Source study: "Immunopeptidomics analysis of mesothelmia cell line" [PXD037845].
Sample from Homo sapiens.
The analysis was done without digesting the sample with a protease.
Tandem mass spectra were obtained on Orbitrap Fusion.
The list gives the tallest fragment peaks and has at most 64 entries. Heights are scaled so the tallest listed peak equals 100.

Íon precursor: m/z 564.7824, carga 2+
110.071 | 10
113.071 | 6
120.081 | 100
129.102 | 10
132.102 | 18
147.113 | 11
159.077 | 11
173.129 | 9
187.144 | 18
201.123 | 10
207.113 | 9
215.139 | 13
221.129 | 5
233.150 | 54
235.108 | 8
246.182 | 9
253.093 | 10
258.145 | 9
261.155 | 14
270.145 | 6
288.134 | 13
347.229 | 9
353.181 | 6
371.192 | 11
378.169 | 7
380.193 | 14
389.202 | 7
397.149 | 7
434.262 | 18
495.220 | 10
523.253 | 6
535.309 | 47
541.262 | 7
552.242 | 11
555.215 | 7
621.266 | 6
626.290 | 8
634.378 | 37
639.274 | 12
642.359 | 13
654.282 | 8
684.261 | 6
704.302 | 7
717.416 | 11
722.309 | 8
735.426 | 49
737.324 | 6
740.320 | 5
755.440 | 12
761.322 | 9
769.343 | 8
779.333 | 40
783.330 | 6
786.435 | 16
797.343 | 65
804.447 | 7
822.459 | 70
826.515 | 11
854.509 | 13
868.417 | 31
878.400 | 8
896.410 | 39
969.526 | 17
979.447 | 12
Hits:
* IEHDGSTGVTI - 99%
Modifications: none
Chemical formula: C47H77N13O19
Monoisotopic mass: 1127.5459 Da
Error: +3.9 ppm
Share of listed intensity explained: 36%
Cleavages seen: 8 of 10
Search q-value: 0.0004
Taxon: Homo sapiens
Identified fragments:
110.071 | 10 immonium H
113.071 | 6 ?
120.081 | 100 ?
129.102 | 10 ?
132.102 | 18 y1
147.113 | 11 ?
159.077 | 11 ?
173.129 | 9 ?
187.144 | 18 ?
201.123 | 10 ?
207.113 | 9 ?
215.139 | 13 a2
221.129 | 5 ?
233.150 | 54 y2
235.108 | 8 ?
246.182 | 9 ?
253.093 | 10 ?
258.145 | 9 int TGV
261.155 | 14 ?
270.145 | 6 ?
288.134 | 13 ?
347.229 | 9 ?
353.181 | 6 ?
371.192 | 11 ?
378.169 | 7 ?
380.193 | 14 b3
389.202 | 7 ?
397.149 | 7 int HDGS
434.262 | 18 ?
495.220 | 10 b4
523.253 | 6 ?
535.309 | 47 ?
541.262 | 7 ?
552.242 | 11 b5
555.215 | 7 ?
621.266 | 6 b6-H2O
626.290 | 8 ?
634.378 | 37 ?
639.274 | 12 b6
642.359 | 13 ?
654.282 | 8 ?
684.261 | 6 ?
704.302 | 7 ?
717.416 | 11 ?
722.309 | 8 b7-H2O
735.426 | 49 ?
737.324 | 6 ?
740.320 | 5 b7
755.440 | 12 ?
761.322 | 9 ?
769.343 | 8 a8
779.333 | 40 b8-H2O
783.330 | 6 ?
786.435 | 16 ?
797.343 | 65 b8
804.447 | 7 ?
822.459 | 70 ?
826.515 | 11 ?
854.509 | 13 ?
868.417 | 31 y9-H2O
878.400 | 8 b9-H2O
896.410 | 39 b9
969.526 | 17 ?
979.447 | 12 b10-H2O
Likely also present: GTFSTVTSTVK, charge 2, m/z 564.30; its peaks: 147.113 [y1] | 159.077 [b2] | 246.182 [y2] | 347.229 [y3] | 434.262 [y4] | 535.309 [y5] | 634.378 [y6] | 735.426 [y7] | 822.459 [y8] | 969.526 [y9]